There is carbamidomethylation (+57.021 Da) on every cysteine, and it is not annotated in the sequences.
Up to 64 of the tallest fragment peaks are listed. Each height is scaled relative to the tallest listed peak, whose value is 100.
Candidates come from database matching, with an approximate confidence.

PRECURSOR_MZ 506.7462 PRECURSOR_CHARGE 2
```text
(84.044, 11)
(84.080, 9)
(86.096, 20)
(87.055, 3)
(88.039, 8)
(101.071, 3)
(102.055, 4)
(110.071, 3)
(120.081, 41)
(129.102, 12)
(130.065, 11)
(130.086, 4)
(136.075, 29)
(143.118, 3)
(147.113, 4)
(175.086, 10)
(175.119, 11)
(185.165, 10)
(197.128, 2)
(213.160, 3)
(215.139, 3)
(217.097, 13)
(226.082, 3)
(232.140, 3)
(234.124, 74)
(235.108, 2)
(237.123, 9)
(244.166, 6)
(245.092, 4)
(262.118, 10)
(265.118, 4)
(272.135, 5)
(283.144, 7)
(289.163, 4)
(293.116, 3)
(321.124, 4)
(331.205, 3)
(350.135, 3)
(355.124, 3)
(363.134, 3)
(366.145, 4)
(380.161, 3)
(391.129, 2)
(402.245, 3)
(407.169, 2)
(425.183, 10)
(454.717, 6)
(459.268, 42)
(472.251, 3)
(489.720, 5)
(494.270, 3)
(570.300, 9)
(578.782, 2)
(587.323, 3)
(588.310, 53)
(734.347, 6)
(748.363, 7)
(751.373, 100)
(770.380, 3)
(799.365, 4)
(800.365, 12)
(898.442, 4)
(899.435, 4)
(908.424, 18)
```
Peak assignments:
| m/z | ion |
|---|---|
| 84.044 | immonium E-H2O |
| 86.096 | immonium L/I |
| 87.055 | a1 |
| 102.055 | immonium E |
| 120.081 | immonium F |
| 136.075 | immonium Y |
| 175.119 | y1 |
| 234.124 | a2 |
| 245.092 | b2-NH3 |
| 262.118 | b2 |
| 272.135 | y2-NH3 |
| 289.163 | y2 |
| 350.135 | internal YEG |
| 402.245 | y3 |
| 407.169 | b3-H2O |
| 425.183 | b3 |
| 459.268 | y4 |
| 570.300 | y5-H2O |
| 588.310 | y5 |
| 734.347 | y6-NH3 |
| 751.373 | y6 |
| 898.442 | y7 |
Possible peptides: {"NFYEGINR": "secure, 99%"}
Mods: none; Chemical formula: C45H65N13O14; Monoisotopic mass: 1011.4774 Da; Precursor error: +0.4 ppm; Matched intensity: 67%; Protein: Nuclear transport factor 2 domain-containing protein (KIW84_035797, A0A9D4Y338); Taxon: Pisum sativum; Order taken from the database: none

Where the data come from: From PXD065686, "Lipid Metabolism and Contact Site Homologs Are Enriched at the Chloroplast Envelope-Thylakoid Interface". This sample is of Lathyrus oleraceus origin. Sample details: material: chloroplast membrane fraction; extract: sucrose gradient membrane fraction, in-gel tryptic digest. Peptides were produced with trypsin as the protease. Acquisition was done on Orbitrap Eclipse.